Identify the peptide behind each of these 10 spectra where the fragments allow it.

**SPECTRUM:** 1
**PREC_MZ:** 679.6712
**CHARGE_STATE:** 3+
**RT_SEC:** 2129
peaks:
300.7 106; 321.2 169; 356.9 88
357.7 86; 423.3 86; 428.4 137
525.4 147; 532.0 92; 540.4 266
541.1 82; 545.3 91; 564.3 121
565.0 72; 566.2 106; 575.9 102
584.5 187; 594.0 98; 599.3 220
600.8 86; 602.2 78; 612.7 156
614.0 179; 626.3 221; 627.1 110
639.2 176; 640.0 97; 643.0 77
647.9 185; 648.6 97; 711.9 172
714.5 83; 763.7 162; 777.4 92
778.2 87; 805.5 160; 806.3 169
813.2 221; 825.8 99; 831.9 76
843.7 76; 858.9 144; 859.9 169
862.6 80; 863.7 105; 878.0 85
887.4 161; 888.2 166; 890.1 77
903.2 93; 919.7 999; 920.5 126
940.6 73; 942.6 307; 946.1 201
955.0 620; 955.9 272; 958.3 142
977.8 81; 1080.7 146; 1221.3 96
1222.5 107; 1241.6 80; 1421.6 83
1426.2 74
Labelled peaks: {"y16++": 919.7, "y17++": 955.0, "y7": 942.6, "y6": 813.2, "b6-NH3": 599.3, "b17++ or y17-H2O++": 946.1, "y2": 321.2, "b9": 887.4, "y14++": 805.5, "b16++": 858.9, "b4": 428.4, "y9++ or y15+++": 575.9, "b15++": 777.4, "y12": 1421.6, "y10-H2O++": 602.2, "b10-H2O": 940.6}
Sequence: KALDSTTVAAHESEIYC(+71.04)K (prob. 75%)
Neutral mass: 2035.992 Da

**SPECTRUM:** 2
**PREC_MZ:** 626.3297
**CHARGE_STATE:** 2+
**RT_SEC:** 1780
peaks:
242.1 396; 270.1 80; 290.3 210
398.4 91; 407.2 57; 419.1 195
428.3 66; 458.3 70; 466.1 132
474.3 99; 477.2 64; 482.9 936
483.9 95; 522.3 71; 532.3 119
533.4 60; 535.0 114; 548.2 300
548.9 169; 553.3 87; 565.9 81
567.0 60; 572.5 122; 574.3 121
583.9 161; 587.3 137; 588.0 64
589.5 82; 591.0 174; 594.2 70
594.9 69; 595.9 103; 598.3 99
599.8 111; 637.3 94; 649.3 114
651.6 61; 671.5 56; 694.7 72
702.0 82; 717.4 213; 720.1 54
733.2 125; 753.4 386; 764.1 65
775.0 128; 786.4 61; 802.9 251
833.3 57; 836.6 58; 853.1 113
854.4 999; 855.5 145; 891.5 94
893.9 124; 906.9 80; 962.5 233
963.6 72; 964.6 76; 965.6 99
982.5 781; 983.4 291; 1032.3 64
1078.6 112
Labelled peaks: {"y7": 854.4, "y8-H2O++": 482.9, "y8": 982.5, "a2": 242.1, "y9++": 548.2, "y8 isotope": 983.4, "b8": 962.5, "y6": 717.4, "y2": 290.3, "y3": 419.1, "y7 isotope": 855.5, "y4": 532.3, "b5": 649.3, "y9-NH3": 1078.6, "b3": 398.4, "y8-H2O": 964.6, "b8 isotope": 963.6, "y7-H2O": 836.6}
Sequence: (+57.02)-VIQHNALEDR (prob. 80%)
Neutral mass: 1250.645 Da

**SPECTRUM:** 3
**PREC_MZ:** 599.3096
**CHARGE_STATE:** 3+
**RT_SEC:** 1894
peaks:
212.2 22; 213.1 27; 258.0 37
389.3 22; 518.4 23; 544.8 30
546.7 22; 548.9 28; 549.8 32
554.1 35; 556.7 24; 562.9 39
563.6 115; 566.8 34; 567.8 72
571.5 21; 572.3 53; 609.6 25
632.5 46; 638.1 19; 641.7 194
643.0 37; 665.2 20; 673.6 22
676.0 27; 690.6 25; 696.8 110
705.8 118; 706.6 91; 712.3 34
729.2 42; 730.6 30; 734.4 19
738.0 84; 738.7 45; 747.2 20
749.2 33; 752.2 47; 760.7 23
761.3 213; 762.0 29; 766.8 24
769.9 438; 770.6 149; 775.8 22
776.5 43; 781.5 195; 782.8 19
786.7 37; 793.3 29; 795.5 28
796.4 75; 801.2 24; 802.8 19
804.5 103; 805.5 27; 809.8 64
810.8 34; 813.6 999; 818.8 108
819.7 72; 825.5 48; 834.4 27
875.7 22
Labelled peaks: {"y13++": 813.6, "y12++": 769.9, "y10++": 641.7, "y11++": 705.8, "y11-H2O++": 696.8, "y13-H2O++": 804.5, "b5": 572.3, "y6": 793.3, "y8++": 548.9, "y3": 389.3}
Sequence: (+57.02)-ISQEGQRM(+15.99)FEKLEK (prob. 85%)
Calculated mass: 1794.8934 Da
Neutral mass: 1794.907 Da

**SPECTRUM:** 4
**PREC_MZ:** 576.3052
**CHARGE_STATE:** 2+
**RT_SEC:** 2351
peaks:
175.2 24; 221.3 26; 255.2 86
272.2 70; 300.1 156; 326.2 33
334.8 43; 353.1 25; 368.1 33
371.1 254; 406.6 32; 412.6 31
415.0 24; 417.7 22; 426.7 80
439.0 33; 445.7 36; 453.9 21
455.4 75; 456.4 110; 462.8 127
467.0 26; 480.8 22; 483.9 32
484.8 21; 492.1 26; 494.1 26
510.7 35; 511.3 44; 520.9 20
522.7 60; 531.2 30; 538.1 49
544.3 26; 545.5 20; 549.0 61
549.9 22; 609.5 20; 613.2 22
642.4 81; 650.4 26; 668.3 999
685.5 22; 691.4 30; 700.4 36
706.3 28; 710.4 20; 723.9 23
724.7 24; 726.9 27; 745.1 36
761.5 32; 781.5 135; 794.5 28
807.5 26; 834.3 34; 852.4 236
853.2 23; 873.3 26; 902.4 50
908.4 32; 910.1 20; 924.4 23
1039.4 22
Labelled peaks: {"y5": 668.3, "b3": 371.1, "y7": 852.4, "b2": 300.1, "y6": 781.5, "y3": 456.4, "y7++": 426.7, "a2": 272.2, "y7-H2O": 834.3, "b3-H2O": 353.1, "y1": 175.2}
Sequence: WLAIPDH(+57.02)SR (prob. 75%)
Neutral mass: 1150.596 Da

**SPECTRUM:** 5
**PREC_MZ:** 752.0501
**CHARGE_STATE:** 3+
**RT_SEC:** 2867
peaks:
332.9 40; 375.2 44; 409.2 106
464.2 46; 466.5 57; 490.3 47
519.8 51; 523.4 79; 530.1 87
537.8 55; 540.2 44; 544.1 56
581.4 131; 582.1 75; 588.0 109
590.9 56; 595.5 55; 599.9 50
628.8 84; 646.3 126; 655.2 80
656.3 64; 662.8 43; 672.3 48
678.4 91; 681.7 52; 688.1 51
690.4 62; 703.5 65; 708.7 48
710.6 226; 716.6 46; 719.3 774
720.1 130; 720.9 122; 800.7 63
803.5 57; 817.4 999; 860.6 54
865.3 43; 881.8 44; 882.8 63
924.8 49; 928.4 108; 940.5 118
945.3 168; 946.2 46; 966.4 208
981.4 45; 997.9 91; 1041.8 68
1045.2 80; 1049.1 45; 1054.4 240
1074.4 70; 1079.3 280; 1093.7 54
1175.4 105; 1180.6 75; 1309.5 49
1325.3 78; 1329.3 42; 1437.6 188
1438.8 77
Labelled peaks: {"y7": 817.4, "b12++": 719.3, "b9": 1079.3, "b18++ or y18-H2O++": 1054.4, "b12-H2O++ or b12-NH3++": 710.6, "b8": 966.4, "b12": 1437.6, "y8": 945.3, "b11-H2O++": 646.3, "b16++": 940.5, "y10++": 588.0, "y8-NH3": 928.4, "y7++": 409.2, "y10": 1175.4, "b17++ or y17-H2O++": 997.9, "b11++": 655.2, "b10": 1180.6, "y9": 1074.4, "b15++": 882.8, "b6": 690.4, "b10++": 590.9, "y9++": 537.8, "b11": 1309.5, "y8 isotope": 946.2, "b9++": 540.2, "y3": 375.2}
Sequence: KLEFDGLYITEQPSE(+14.02)DDIK (prob. 85%)
Calculated mass: 2253.1053 Da
Neutral mass: 2253.128 Da

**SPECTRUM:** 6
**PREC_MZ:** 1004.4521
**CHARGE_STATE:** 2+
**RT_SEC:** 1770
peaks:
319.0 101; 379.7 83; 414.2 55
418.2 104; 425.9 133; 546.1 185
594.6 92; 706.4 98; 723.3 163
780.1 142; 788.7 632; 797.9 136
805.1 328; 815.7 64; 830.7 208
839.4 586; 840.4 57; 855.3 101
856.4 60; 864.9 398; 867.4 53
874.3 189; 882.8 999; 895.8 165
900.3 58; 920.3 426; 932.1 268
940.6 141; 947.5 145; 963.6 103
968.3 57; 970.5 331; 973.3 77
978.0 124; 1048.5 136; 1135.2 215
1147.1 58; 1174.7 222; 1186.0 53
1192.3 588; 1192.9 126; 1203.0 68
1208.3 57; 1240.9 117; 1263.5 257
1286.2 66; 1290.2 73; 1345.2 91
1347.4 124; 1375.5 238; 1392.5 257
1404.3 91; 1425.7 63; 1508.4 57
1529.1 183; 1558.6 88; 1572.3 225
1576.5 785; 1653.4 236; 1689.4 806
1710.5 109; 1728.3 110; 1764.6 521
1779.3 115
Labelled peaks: {"y19++": 882.8, "b18": 1689.4, "y17": 1576.5, "y17++": 788.7, "y13": 1192.3, "y18++": 839.4, "y19": 1764.6, "y10": 920.3, "y9": 805.1, "y15": 1392.5, "y14": 1263.5, "y15-NH3": 1375.5, "y12": 1135.2, "y6": 546.1, "y11": 1048.5, "b14": 1347.4, "y4": 418.2, "b9-H2O": 855.3, "y3": 319.0, "b13": 1290.2, "b9-H2O isotope": 856.4, "b4-H2O": 414.2}
Sequence: (+57.02)-SVSTPSEAGSQDSGDGAVGSR (prob. 70%)
Neutral mass: 2006.890 Da

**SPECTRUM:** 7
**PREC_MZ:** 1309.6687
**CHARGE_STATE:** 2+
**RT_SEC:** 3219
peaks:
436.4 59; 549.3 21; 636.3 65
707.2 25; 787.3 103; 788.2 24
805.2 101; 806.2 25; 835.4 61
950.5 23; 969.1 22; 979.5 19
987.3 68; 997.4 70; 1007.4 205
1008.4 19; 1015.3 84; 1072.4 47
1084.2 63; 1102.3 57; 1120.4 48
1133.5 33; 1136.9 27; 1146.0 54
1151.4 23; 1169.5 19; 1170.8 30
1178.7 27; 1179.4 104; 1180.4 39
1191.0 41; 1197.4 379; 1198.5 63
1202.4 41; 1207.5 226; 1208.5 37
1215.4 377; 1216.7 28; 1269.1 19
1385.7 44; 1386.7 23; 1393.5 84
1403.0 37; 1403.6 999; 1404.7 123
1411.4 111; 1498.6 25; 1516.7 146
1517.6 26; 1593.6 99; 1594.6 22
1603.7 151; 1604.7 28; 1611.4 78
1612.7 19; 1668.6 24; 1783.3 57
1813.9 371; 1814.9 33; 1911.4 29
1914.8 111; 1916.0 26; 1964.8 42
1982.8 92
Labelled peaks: {"y13": 1403.6, "b11-H2O": 1197.4, "b11": 1215.4, "y17": 1813.9, "y11": 1207.5, "y9": 1007.4, "y15": 1603.7, "y14": 1516.7, "y13 isotope": 1404.7, "b13": 1411.4, "y18": 1914.8, "b7-H2O": 787.3, "b7": 805.2, "b15-H2O": 1593.6, "b19": 1982.8, "b9": 1015.3, "b13-H2O": 1393.5, "b9-H2O": 997.4, "a9": 987.3, "y5": 636.3, "b10-H2O": 1084.2, "y7": 835.4, "y21++": 1146.0, "y10": 1120.4, "y20++": 1072.4, "y13-H2O": 1385.7, "b19-H2O": 1964.8, "y22++": 1202.4, "y11 isotope": 1208.5, "y17 isotope": 1814.9, "y15 isotope": 1604.7, "y18 isotope": 1916.0, "y14 isotope": 1517.6, "y6": 707.2, "b7 isotope": 806.2, "b16": 1668.6, "y13-H2O isotope": 1386.7, "y8": 950.5, "b15-H2O isotope": 1594.6, "y4": 549.3, "y9 isotope": 1008.4}
Sequence: DVLM(+15.99)TQTPLSLPVSLGDQASISC(+57.02)R(+14.02) (prob. 85%)
Calculated mass: 2617.3091 Da
Neutral mass: 2617.323 Da

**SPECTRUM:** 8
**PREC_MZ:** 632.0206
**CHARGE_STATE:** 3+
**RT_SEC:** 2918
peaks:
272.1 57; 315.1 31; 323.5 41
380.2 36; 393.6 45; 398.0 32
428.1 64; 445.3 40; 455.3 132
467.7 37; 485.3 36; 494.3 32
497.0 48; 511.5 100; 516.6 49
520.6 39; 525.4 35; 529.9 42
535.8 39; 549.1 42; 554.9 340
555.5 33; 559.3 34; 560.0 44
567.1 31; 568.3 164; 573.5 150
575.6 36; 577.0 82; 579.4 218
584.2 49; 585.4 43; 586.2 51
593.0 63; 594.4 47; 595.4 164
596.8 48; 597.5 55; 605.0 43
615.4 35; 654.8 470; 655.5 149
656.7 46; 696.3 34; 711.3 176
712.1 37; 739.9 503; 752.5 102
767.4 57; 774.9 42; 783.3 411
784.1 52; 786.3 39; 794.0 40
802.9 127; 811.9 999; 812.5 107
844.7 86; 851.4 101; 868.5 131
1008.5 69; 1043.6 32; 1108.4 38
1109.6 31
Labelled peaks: {"y16++": 811.9, "y14++": 739.9, "y12++": 654.8, "y15++": 783.3, "y10++": 554.9, "y17+++": 579.4, "y13++": 711.3, "b7-H2O": 568.3, "y17-H2O+++": 573.5, "b6-H2O": 455.3, "y17++": 868.5, "y16-H2O++": 802.9, "y6": 752.5, "y7": 851.4, "y9++": 511.5, "b3": 272.1, "b7": 586.2, "b9": 786.3, "y10": 1108.4, "y5": 615.4, "b12": 1043.6, "y10 isotope": 1109.6}
Sequence: TGIGSGLSLSGIVHPE(+14.02)LSR (prob. 80%)
Neutral mass: 1893.040 Da

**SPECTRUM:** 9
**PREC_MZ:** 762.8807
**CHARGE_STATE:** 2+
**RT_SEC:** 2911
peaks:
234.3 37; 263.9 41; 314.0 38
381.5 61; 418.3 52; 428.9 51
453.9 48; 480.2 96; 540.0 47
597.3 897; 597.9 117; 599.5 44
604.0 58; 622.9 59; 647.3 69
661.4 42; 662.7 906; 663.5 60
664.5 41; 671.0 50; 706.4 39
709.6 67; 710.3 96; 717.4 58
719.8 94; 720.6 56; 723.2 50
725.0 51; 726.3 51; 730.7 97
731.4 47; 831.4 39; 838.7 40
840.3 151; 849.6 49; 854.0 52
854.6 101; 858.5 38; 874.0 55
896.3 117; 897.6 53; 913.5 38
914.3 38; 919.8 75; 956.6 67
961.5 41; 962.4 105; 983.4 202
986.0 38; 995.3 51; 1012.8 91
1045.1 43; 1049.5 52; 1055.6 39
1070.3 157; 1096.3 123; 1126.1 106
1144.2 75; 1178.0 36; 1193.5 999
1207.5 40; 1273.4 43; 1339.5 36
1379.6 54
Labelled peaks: {"y10": 1193.5, "y11++": 662.7, "y10++": 597.3, "y8": 983.4, "y9": 1096.3, "y7": 854.6, "y4": 480.2, "b7": 831.4, "y12++": 706.4, "b3-H2O": 314.0}
Sequence: LSMPIEC(+57.02)AE(+14.02)VFSK (prob. 75%) or LSMPIE(+14.02)C(+57.02)AEVFSK (prob. 15%)
Too few site-determining ions to place the modification firmly.
Neutral mass: 1523.747 Da

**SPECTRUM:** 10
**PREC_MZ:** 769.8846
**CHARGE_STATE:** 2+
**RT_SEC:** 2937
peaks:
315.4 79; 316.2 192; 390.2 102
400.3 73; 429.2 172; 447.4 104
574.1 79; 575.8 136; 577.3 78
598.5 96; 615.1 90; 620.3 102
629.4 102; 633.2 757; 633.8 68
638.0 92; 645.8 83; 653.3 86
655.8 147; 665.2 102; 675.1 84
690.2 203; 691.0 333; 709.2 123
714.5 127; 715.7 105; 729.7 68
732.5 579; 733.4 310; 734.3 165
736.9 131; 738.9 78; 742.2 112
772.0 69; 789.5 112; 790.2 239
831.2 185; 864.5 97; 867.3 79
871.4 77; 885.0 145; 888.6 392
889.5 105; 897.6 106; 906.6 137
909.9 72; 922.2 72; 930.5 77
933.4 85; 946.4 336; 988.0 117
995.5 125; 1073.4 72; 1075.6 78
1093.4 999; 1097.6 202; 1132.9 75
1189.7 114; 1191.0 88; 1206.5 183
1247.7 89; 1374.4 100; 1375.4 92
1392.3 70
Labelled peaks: {"y10": 1093.4, "y6": 633.2, "y7": 732.5, "y9": 946.4, "y7 isotope": 733.4, "b6-NH3": 790.2, "b2-NH3 or y3-NH3": 316.2, "y8": 831.2, "y11 or b10": 1206.5, "b3-NH3": 429.2, "y4": 390.2, "y10-H2O": 1075.6}
Sequence: (+57.02)-QFIFDVVNEGGEK (prob. 70%)
Neutral mass: 1537.755 Da

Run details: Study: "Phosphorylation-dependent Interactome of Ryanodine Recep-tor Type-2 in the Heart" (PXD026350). The sample was prepared from Mus musculus. The study maps proteins that bind the cardiac ryanodine receptor RyR2 in mouse ventricles and asks how phosphorylation at serine 2814 changes these interactions. Wild-type ventricular lysates were pulled down with anti-RyR2 antibody, IgG isotype control or beads only. Parallel anti-RyR2 pull-downs were done from wild-type, S2814A (non-phosphorylatable) and S2814D (phosphomimetic) knock-in mice. Proteins were subjected to digestion with trypsin. Data were collected with CID fragmentation on LTQ Orbitrap Discovery. Low-resolution MS/MS; allow 0.5 m/z on fragment masses.